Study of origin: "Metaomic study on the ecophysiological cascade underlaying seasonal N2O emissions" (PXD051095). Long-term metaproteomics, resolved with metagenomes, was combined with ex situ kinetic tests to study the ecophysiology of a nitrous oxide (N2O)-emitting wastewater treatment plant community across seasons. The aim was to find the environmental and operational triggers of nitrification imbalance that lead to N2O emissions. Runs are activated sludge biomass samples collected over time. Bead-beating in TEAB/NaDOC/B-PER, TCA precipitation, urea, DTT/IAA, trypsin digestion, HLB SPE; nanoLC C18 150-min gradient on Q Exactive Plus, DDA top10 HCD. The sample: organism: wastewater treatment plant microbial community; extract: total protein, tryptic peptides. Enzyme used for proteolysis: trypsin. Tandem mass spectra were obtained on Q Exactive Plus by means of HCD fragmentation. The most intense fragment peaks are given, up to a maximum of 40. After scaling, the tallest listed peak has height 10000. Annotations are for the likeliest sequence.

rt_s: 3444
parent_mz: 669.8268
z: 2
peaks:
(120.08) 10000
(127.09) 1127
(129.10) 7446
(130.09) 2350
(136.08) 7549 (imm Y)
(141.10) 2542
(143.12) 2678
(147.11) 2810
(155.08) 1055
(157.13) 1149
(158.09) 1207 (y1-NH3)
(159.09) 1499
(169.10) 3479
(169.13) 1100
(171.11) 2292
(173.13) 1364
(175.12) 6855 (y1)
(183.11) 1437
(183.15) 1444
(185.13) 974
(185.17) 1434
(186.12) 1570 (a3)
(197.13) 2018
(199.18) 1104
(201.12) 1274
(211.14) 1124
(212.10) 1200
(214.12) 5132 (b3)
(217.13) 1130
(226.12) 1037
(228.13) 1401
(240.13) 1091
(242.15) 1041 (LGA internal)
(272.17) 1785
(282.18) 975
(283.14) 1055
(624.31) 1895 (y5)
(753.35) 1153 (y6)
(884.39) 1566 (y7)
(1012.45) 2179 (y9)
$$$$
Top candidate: GGVLGAMETGYQR 99%
Mods: none; Molecular formula: C56H91N17O19S; Calculated mass: 1337.6398 Da; Observed mass: 1337.639 Da; Order not shown by the fragments: G1-V3, G5-A6, T9-Q12